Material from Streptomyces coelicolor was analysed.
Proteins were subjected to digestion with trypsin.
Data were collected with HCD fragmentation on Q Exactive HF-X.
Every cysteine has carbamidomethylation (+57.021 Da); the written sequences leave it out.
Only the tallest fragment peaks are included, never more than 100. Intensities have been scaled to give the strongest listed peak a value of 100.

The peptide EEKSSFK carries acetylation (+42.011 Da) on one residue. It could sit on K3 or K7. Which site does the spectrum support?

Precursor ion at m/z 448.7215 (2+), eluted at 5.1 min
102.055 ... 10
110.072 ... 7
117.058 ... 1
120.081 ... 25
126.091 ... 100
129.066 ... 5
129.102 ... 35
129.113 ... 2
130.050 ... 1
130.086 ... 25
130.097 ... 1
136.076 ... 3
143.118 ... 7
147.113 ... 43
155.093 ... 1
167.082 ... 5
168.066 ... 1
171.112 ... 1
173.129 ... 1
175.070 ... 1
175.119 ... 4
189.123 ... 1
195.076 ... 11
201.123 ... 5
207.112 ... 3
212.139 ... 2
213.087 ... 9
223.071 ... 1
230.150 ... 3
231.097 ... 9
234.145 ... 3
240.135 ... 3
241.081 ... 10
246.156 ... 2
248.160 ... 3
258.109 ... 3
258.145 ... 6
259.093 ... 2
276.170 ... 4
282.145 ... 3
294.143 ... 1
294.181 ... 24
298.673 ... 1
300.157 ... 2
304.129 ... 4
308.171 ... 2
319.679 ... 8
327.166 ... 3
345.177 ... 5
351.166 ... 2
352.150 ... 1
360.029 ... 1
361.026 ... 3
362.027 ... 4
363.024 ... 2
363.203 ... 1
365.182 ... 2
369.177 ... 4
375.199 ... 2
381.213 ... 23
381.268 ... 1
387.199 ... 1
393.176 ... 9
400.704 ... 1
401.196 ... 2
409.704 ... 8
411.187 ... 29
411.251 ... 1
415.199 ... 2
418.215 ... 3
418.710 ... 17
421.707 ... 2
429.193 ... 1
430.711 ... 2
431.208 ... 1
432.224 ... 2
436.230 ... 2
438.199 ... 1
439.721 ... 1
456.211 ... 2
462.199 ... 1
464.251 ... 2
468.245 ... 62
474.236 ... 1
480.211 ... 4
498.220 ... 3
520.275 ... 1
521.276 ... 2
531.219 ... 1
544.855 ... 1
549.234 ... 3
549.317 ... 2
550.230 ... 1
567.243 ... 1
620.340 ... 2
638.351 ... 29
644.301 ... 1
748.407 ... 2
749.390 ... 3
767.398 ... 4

The site is K3: EEK[Acetyl]SSFK. Evidence: y1+ at 147.113, y2+ at 294.181 and y4+ at 468.245. Fits K3. Does not fit K7.

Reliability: 99%
Peak labels: a1+ (102.055); imm(F) (120.081); imm(K(ac)-NH3) (126.091); y1-H2O+ (129.102); y1-NH3+ (130.086); imm(K(ac)) (143.118); y1+ (147.113); internal SS (175.070); internal K[Acetyl]S-CO (230.150); a2+ (231.097); internal K[Acetyl]S-H2O (240.135); b2-H2O+ (241.081); internal K[Acetyl]S (258.145); b2+ (259.093); y2-H2O+ (276.170); internal EK[Acetyl]-H2O (282.145); y2+ (294.181); internal EK[Acetyl] (300.157); y5++ (319.679); internal K[Acetyl]SS-H2O (327.166); internal K[Acetyl]SS (345.177); y3-H2O+ (363.203); y6-H2O++ (375.199); y3+ (381.213); b3-H2O+ (411.187); b3+ (429.193); y4+ (468.245); b4-H2O+ (498.220); y5-H2O+ (620.340); y5+ (638.351); y6+ (767.398)